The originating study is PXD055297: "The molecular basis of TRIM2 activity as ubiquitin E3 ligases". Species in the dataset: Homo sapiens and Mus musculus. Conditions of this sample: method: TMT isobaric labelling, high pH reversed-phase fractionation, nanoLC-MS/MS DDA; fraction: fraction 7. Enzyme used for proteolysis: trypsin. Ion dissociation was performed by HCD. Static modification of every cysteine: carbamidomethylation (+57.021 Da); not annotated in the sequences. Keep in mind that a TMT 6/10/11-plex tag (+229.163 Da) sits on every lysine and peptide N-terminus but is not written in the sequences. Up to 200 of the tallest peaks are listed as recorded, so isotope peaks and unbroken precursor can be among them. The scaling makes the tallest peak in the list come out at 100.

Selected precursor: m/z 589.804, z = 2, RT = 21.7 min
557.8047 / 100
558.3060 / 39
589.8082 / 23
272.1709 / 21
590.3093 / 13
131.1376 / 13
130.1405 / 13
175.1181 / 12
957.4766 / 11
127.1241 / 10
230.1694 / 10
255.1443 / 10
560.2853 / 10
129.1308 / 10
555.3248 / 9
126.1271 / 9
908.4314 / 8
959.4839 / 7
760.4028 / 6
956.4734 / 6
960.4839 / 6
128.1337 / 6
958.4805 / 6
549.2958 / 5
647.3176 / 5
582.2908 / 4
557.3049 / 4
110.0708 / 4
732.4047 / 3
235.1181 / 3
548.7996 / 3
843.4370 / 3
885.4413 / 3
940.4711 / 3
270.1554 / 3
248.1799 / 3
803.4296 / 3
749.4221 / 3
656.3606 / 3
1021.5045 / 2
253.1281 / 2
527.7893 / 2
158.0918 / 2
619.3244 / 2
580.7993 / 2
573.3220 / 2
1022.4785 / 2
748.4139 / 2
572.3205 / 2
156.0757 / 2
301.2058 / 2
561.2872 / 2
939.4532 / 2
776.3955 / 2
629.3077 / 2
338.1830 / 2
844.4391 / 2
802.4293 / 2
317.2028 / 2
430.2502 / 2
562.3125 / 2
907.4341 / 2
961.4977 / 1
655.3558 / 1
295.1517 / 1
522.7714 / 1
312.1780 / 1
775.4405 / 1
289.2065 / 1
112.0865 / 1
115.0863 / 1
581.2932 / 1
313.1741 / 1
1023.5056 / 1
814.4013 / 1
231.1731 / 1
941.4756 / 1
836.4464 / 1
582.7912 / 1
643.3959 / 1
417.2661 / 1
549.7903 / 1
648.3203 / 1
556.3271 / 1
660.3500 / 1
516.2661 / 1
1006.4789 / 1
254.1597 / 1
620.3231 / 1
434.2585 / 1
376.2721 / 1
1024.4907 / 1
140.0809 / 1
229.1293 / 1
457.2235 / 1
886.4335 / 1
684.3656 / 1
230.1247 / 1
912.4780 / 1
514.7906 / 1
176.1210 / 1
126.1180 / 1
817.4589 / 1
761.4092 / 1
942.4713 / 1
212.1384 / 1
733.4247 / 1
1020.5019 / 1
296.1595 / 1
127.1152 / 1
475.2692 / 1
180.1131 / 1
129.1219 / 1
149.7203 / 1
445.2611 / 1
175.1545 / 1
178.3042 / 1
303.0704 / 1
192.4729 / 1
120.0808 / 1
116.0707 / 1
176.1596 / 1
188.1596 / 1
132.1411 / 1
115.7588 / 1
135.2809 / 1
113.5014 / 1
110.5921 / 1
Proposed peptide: SQDSLM[Oxidation]PR (very strong)
Modifications: oxidation on M6
Chemical formula: C45[13C]4H84N13[15N]O17S
Intensity explained: 68%
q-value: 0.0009
Precursor neutral mass: 1177.593 Da
Order taken from the database: none
Peak annotations: 112.0865 immonium R-NH3, 126.1180 tag reporter, 126.1271 tag reporter, 127.1241 tag reporter, 128.1337 tag reporter, 129.1308 tag reporter, 130.1405 tag reporter, 131.1376 tag reporter, 132.1411 tag reporter isotope, 158.0918 y1-NH3, 175.1181 y1, 176.1210 y1 isotope, 230.1694 tag ion, 231.1731 tag ion isotope, 254.1597 y2-H2O, 255.1443 y2-NH3, 272.1709 y2, 289.2065 a1, 317.2028 b1, 417.2661 a2, 445.2611 b2, 555.3248 y5-CH4SO, 556.3271 y5-CH4SO isotope, 557.8047 precursor-CH4SO++, 558.3060 precursor-CH4SO++ isotope, 560.2853 b3, 561.2872 b3 isotope, 580.7993 precursor-H2O++, 581.2932 precursor-NH3++, 589.8082 precursor++, 590.3093 precursor++ isotope, 619.3244 y5, 620.3231 y5 isotope, 629.3077 b4-H2O, 647.3176 b4, 648.3203 b4 isotope, 732.4047 a5, 760.4028 b5, 761.4092 b5 isotope, 843.4370 b6-CH4SO, 844.4391 b6-CH4SO isotope, 907.4341 b6